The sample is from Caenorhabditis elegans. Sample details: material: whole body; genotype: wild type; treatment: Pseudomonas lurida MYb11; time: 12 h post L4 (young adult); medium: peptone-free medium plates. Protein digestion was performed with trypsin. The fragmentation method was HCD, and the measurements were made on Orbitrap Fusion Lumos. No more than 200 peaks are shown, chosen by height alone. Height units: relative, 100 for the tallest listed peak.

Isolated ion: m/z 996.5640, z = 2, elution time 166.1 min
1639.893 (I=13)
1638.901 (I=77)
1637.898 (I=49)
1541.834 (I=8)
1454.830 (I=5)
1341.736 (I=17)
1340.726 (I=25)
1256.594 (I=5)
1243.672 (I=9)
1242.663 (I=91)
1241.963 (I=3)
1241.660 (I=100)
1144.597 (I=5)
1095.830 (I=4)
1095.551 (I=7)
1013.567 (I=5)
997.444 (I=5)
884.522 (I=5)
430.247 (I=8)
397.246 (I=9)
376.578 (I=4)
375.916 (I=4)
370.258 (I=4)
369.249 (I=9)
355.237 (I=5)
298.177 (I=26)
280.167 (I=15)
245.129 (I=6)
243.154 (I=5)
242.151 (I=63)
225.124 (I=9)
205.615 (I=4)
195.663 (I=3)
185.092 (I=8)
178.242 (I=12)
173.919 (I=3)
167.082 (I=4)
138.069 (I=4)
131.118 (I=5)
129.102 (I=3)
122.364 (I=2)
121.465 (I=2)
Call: LQIPSIVPMELIVEASPR, probability 90%
Mods: none | Molecular formula: C90H154N22O26S | Calculated mass: 1991.1125 Da | Intensity explained: 84% | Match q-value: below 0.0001 | Protein: Serine/threonine-protein phosphatase 2A regulatory subunit sur-6 (sur-6, G5EDR3) | Residues: 192-209 | Organism: Caenorhabditis elegans | Precursor neutral mass: 1991.113 Da | Order not fixed by the main ion series: L1-Q2, P4-I6, L11-E14, A15-R18
Annotated peaks:
167.082: int PS-H2O
185.092: int PS
225.124: b2-NH3
242.151: b2
243.154: b2 M+1
280.167: int IPS-H2O
298.177: int IPS
355.237: b3
397.246: int PSIV
430.247: y4
884.522: y8
1013.567: y9
1144.597: y10
1241.660: y11
1242.663: y11 M+1
1243.672: y11 M+2
1340.726: y12
1341.736: y12 M+1
1637.898: y15
1638.901: y15 M+1
1639.893: y15 M+2